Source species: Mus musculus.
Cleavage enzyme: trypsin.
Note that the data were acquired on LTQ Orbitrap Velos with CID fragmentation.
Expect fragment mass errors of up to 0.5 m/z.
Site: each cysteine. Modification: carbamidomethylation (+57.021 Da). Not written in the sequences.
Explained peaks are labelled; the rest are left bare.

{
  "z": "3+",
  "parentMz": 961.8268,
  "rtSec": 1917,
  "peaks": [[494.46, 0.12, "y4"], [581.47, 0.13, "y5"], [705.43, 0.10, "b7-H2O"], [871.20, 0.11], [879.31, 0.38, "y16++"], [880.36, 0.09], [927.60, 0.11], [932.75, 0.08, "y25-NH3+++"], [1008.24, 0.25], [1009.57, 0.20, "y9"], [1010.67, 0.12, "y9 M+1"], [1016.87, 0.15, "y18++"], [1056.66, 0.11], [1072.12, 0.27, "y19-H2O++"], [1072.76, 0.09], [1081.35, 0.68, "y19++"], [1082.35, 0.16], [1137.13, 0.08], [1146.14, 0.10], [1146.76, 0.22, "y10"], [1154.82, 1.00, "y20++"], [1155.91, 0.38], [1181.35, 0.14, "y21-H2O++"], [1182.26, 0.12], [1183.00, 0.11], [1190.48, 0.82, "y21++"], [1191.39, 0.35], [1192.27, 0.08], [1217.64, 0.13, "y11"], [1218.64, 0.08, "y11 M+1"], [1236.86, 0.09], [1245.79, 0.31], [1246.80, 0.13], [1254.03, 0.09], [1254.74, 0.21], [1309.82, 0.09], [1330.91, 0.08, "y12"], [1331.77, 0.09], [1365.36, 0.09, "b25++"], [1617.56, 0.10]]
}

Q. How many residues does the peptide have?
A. It has 26 residues.

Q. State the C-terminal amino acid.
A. Lysine, K.

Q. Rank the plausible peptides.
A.
* AGTFQAFEQFGQQLLAHGHYASPEIK[+8.0142] [almost certain]